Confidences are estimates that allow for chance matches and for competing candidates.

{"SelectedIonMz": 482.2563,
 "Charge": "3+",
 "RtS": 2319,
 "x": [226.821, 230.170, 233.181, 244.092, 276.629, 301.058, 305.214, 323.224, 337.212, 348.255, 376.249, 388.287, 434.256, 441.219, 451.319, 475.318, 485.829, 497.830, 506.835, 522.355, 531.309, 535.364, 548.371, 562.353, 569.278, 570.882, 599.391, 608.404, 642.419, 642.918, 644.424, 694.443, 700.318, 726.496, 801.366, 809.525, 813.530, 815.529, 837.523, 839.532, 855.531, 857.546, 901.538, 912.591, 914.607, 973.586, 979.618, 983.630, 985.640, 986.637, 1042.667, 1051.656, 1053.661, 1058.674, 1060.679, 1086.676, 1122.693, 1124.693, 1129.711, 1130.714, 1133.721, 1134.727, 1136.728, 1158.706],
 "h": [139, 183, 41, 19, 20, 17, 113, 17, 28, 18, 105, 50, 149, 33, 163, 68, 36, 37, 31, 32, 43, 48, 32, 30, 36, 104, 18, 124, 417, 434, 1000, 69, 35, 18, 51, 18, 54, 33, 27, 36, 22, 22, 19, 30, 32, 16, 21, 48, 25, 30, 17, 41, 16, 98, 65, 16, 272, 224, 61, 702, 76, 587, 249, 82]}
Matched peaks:
441.219,y3 +HER
569.278,y4 +Q
700.318,y5 +M
801.366,y6 +T
434.256,b1 +[+304.2071]-E
531.309,b2 +P
276.629,y4-NH3(2+)
305.214,cleaved tag
ID: [+304.2071]-EPLTMQHER (90%)
Monoisotopic mass: 1443.7465 Da
Error: +0.4 ppm
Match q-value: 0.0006
Stretches of unproven order: H7-R9

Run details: Cleaved with trypsin. Acquisition instrument: Orbitrap Fusion Lumos.